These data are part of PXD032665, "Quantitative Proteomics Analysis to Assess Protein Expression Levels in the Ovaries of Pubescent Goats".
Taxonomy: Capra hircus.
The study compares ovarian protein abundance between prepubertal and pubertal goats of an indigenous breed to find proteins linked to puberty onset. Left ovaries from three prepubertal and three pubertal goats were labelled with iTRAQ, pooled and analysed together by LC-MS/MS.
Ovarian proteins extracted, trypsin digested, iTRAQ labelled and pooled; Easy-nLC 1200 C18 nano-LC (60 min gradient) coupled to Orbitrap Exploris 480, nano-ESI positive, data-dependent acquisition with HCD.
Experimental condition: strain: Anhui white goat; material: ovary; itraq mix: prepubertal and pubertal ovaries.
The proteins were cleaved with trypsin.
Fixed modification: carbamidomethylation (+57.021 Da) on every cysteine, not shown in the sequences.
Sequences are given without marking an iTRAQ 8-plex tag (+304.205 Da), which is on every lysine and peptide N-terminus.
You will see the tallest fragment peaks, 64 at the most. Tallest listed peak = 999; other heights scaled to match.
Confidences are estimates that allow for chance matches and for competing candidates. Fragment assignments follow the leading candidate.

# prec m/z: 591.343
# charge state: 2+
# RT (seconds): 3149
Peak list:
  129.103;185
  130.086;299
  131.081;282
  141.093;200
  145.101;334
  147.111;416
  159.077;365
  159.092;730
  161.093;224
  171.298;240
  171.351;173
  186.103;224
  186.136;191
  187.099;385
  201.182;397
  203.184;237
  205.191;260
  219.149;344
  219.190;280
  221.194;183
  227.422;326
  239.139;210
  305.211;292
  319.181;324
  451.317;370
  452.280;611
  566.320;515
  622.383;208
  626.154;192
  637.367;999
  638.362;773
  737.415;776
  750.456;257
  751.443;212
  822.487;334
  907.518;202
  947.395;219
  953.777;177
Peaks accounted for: 161.093 [y2]; 452.280 [b1]; 566.320 [b2]; 637.367 [b3]; 750.456 [b4]
Candidate peptides:
1) FNAIALSAA [95%]
Modified residues: only the fixed ones
Elemental formula: C47[13C]7H88N13[15N]O15
Calculated mass: 1180.6759 Da
Intensity explained: 20%
Bond coverage: 5 of 8
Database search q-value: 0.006
Protein match: ubiquitinyl hydrolase 1 (UCHL3, A0A8C2NTJ3)
Location: 295-303
Order taken from the database: A5-S7